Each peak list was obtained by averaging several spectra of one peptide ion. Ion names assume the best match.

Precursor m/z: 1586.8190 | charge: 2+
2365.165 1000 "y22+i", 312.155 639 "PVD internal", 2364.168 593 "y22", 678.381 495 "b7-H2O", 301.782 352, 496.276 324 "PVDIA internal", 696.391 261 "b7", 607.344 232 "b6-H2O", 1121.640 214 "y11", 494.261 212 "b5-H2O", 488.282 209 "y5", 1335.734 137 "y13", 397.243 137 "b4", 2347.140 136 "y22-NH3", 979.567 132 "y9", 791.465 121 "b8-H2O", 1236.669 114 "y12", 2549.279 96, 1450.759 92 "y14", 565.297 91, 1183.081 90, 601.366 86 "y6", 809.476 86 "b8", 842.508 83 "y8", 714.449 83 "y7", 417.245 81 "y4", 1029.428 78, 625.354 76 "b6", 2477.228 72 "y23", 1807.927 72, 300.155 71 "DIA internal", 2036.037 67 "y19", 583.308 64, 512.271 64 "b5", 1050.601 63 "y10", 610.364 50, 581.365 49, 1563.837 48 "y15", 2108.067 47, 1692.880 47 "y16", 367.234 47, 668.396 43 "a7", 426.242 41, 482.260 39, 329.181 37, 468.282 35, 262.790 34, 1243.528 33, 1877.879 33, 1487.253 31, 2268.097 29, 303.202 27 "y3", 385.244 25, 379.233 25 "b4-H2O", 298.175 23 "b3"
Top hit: SLPVDIALPC[+57.0215]ATQNELDVDAAHQLIANGVK
Match probability: 99%
Elemental formula: C137H226N38O46S; Protein match: NADP-specific glutamate dehydrogenase (gdhA, P00370); Position in protein: 312-341; Species: Escherichia coli

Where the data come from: The sample was taken from Escherichia coli. Fragmentation technique: HCD.